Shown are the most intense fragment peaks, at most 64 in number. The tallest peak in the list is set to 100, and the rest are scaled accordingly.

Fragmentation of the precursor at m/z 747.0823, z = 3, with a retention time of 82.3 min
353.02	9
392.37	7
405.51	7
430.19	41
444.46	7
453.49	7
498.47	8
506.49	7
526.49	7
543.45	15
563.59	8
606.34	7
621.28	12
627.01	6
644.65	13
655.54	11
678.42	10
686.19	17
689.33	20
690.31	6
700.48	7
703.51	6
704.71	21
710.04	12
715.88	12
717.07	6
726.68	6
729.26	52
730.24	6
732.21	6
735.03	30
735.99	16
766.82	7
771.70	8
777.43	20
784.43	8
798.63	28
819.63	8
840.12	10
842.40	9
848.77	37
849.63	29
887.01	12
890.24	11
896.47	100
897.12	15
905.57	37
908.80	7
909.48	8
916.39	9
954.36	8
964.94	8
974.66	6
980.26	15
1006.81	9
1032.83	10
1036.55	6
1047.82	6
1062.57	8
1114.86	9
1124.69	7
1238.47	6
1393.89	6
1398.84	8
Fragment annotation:
mz,ion
430.19,y4
526.49,y5-NH3
543.45,y5
563.59,b10++
644.65,y6
735.03,y14++
798.63,b15++
840.12,b16-H2O++
848.77,b16++
896.47,b17-H2O++
905.57,b17++
954.36,b18++
1006.81,y19++
1114.86,y11
Candidates:
1) QVLDVSQELLQSGVVTLPGTR, good, 90%
Calculated monoisotopic mass: 2238.2220 Da; Precursor mass error: +1.4 ppm; Bonds covered: 7 of 20; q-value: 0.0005; From protein: Pleckstrin homology domain-containing family G member 4B (PLEKHG4B, Q96PX9); Protein positions: 545-565; Protein's organism: Homo sapiens; Order not shown by the fragments: Q1-V2, L3-Q7, E8-L10, Q11-V15, G19-R21

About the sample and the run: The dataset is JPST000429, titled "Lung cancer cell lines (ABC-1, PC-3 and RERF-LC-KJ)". organism=Homo sapiens. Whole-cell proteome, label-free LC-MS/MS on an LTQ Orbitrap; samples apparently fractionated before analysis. Sample conditions: strain: PC-3; material: cells; health: lung adenocarcinoma. Proteins were proteolysed with trypsin. Fragmentation was carried out by CID, with LTQ Orbitrap as the instrument. Fragment m/z values are accurate only to about 0.5.